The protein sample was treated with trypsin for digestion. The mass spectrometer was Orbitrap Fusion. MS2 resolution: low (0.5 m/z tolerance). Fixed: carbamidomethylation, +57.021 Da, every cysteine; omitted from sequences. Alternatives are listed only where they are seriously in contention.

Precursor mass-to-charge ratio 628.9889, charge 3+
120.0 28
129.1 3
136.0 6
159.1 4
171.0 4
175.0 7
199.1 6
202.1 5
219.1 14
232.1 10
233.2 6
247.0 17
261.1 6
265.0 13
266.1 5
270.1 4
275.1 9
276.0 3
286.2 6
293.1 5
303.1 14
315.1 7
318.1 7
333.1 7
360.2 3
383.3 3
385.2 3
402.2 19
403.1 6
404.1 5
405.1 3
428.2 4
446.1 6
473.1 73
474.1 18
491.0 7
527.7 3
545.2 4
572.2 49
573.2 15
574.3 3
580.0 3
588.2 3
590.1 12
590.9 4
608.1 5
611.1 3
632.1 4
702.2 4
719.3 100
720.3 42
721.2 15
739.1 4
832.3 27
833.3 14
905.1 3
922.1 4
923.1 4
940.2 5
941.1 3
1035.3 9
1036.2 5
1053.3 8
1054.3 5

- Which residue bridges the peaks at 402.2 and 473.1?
  That is a gap of 70.9, so it matches alanine (A) (residue mass 71.0).

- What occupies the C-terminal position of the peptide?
  R, arginine.

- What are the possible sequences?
  EYESVMSNLIFVAVAGR
Match confidence: very strong, 99%
Other candidates: none found

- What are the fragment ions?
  {"Imm-F": 120.0, "Imm-Y": 136.0, "y1": 175.0, "y2": 232.1, "a2": 265.0, "b2-H2O": 275.1, "b2": 293.1, "y3": 303.1, "y4-NH3": 385.2, "y4": 402.2, "y4 13C": 403.1, "y5": 473.1, "y5 13C": 474.1, "y6": 572.2, "y6 13C": 573.2, "b5-H2O": 590.1, "b5-H2O 13C": 590.9, "b5": 608.1, "y7-NH3": 702.2, "y7": 719.3, "y7 13C": 720.3, "y8": 832.3, "y8 13C": 833.3, "b8": 940.2, "b8 13C": 941.1, "b9-H2O": 1035.3, "b9-H2O 13C": 1036.2, "b9": 1053.3, "b9 13C": 1054.3}

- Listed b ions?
  b2, b5, b8 and b9.